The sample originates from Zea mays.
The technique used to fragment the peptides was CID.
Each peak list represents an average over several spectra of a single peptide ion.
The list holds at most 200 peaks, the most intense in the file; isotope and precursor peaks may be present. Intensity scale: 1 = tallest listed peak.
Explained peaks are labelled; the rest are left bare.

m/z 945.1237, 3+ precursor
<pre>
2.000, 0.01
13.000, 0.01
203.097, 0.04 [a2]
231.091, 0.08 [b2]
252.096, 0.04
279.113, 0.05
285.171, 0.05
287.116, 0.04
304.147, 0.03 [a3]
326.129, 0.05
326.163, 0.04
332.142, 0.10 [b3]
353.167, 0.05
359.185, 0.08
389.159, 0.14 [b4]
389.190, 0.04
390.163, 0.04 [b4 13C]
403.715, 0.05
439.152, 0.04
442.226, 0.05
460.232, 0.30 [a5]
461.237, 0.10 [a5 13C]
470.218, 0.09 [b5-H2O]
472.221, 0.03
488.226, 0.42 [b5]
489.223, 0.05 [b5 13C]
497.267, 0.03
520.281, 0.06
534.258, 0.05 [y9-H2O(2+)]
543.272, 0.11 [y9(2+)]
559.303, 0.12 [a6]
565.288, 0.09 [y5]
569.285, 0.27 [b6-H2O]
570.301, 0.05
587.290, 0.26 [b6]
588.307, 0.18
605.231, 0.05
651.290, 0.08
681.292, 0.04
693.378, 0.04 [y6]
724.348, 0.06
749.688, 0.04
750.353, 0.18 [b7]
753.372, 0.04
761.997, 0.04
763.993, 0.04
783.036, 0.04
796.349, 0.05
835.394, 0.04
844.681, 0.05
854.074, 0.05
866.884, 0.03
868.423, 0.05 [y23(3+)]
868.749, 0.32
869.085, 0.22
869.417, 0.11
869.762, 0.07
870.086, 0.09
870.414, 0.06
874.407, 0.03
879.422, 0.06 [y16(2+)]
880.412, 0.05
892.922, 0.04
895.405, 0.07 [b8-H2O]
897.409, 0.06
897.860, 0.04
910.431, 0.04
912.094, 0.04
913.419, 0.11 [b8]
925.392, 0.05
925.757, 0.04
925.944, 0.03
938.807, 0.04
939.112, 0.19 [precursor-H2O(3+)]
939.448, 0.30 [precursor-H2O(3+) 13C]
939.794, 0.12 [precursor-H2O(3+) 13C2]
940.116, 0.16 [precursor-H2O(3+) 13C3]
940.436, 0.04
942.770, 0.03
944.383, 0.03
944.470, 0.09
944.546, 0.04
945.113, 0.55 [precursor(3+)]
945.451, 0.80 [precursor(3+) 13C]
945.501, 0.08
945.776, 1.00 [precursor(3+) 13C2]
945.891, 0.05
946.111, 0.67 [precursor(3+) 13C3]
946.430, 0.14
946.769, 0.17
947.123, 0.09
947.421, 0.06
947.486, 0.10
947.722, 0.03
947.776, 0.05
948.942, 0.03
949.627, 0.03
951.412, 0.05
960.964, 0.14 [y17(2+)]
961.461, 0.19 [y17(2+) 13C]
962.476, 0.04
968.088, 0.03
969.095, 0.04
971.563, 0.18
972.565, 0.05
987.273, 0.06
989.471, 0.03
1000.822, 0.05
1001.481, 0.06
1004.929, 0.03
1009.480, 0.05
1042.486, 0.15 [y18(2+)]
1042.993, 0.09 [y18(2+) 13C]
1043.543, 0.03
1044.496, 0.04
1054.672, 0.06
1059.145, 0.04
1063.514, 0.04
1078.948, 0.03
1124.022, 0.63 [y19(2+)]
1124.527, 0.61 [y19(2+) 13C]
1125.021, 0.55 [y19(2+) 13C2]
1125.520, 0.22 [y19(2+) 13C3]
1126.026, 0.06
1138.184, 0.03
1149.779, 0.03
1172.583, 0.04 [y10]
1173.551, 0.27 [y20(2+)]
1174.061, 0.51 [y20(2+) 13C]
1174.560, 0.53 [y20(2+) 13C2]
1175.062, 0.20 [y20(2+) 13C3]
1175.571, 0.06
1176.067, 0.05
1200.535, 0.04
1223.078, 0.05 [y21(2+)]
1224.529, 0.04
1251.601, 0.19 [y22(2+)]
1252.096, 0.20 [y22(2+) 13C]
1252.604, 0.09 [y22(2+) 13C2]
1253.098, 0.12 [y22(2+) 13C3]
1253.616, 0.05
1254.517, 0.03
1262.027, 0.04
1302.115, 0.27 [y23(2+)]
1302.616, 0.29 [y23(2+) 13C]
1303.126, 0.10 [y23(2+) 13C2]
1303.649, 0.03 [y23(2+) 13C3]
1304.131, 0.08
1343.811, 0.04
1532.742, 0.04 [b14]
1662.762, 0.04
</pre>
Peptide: TETGVVYYYNALTGESTYQKPTGYK
How sure: 99%
Modified residues: none
Elemental formula: C129H189N29O43
Calculated monoisotopic mass: 2832.3494 Da
Explained intensity: 69%
Order not shown by the fragments: T1-E2, N10-G14, T17-Q19, P21-K25